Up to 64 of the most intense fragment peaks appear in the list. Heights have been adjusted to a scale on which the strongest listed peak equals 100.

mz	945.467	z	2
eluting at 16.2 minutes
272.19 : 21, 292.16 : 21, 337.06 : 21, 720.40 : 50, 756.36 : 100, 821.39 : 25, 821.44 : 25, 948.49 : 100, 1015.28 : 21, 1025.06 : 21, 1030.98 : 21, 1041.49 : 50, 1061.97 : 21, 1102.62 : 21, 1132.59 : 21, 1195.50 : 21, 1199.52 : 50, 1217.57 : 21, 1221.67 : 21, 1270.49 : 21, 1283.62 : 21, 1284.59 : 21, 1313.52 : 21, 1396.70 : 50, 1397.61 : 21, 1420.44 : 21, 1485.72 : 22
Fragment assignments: [(720.40, "b6"), (1041.49, "y10"), (1283.62, "y12"), (1396.70, "y13")]
Call: LNHEIIEVSYGSEANSK
Match confidence: 90%
Mods: none | Chemical formula: C81H128N22O30 | Matched intensity: 20% | Bond coverage: 4 of 16 | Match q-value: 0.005 | Neutral mass: 1888.919 Da

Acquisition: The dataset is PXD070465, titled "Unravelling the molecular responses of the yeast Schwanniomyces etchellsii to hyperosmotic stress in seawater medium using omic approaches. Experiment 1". Proteins were subjected to digestion with trypsin. Acquired on TripleTOF 6600+.